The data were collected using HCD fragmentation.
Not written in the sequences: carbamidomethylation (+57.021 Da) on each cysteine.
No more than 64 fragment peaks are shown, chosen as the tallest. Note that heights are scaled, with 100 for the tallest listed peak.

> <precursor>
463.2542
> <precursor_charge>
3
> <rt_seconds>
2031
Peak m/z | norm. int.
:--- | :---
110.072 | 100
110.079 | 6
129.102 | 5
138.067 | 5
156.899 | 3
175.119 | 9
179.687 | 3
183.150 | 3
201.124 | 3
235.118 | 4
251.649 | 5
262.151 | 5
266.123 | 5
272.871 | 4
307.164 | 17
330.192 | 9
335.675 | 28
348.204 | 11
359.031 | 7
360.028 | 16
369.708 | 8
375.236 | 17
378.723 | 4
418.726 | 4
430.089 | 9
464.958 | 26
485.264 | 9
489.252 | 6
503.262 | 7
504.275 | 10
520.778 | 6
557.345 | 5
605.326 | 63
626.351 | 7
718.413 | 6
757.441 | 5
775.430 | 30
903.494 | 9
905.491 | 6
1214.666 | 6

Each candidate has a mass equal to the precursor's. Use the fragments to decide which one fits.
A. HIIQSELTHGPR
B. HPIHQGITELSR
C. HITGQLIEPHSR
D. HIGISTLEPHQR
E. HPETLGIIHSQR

B, which is HPIHQGITELSR.

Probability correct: 99%
Peak annotations: immonium H at 110.072 | y1 at 175.119 | int(LS) at 201.124 | b2 at 235.118 | y2 at 262.151 | int(HQ) at 266.123 | b5 2+ at 307.164 | b3-H2O at 330.192 | b6 2+ at 335.675 | b3 at 348.204 | y3 at 375.236 | b4 at 485.264 | y4 at 504.275 | y9 2+ at 520.778 | y5 at 605.326 | y6 at 718.413 | y7 at 775.430 | y8 at 903.494